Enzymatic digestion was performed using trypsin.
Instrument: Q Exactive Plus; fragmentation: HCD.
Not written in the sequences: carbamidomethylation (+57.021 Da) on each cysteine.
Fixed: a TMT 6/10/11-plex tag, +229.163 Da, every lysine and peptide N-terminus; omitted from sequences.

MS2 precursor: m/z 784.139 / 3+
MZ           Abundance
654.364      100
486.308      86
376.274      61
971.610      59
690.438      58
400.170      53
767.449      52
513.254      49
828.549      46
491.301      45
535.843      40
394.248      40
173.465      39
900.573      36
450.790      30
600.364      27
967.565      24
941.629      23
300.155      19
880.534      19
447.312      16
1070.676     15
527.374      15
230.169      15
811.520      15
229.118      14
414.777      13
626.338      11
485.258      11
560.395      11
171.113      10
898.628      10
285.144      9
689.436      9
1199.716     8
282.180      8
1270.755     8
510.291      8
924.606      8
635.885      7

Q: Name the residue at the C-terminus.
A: Lysine, written K.

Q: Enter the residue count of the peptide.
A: 17 residues in total.

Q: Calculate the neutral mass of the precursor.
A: It comes to 2349.395 Da, via (m/z − 1.00728) × 3.

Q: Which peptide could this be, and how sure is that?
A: LIAYPIAVEALSLIYN[Deamidated]K (99%)

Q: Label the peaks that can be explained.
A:
ion	m/z
y(1)	376.274
y(2)	491.301
y(3)	654.364
y(4)	767.449
y(5)	880.534
y(6)	967.565
b(3)	527.374
b(4)	690.438
b(6)	900.573
b(7)	971.610
b(8)	1070.676
b(9)	1199.716
b(10)	1270.755
internal AV	171.113
internal VE	229.118
internal PIA	282.180
internal AVE	300.155
internal PIAVE	510.291
intact tag	230.169